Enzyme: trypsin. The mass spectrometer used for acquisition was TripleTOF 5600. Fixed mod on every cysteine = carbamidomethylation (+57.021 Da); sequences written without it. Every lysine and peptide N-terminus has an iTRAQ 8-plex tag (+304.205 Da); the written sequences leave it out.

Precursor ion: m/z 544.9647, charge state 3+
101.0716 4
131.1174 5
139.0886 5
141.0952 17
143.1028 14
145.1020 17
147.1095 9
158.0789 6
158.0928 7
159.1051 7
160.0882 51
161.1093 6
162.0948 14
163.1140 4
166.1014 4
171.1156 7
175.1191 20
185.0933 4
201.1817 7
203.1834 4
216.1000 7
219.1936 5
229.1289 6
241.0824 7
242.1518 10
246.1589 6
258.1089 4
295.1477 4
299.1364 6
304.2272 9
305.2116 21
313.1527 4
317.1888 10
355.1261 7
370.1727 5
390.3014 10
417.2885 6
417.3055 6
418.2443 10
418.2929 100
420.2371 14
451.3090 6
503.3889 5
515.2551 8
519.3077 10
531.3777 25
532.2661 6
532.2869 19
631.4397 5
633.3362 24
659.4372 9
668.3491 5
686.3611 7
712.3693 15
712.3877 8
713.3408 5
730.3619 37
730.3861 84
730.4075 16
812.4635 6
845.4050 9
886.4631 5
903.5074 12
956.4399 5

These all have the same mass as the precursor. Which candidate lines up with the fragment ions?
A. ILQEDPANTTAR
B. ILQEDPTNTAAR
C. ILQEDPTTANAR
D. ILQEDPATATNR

B = ILQEDPTNTAAR. Matched b and y ions: 9 for A, 12 for B, 10 for C and 8 for D.

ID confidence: 99%
Fragment annotation: 101.07 is imm(Q) | 158.09 is y1-NH3 | 175.12 is y1 | 216.10 is int(TN) | 229.13 is y2-NH3 | 242.15 is int(LQ) | 246.16 is y2 | 258.11 is int(QE) | 305.21 is intact tag | 313.15 is int(PTN) | 317.19 is y3 | 390.30 is a1 | 418.24 is y4 | 418.29 is b1 | 503.39 is a2 | 515.26 is y5-NH3 | 531.38 is b2 | 532.29 is y5 | 631.44 is a3 | 633.34 is y6 | 659.44 is b3 | 712.37 is y7-H2O | 730.39 is y7 | 845.41 is y8 | 903.51 is b5 | 956.44 is y9-H2O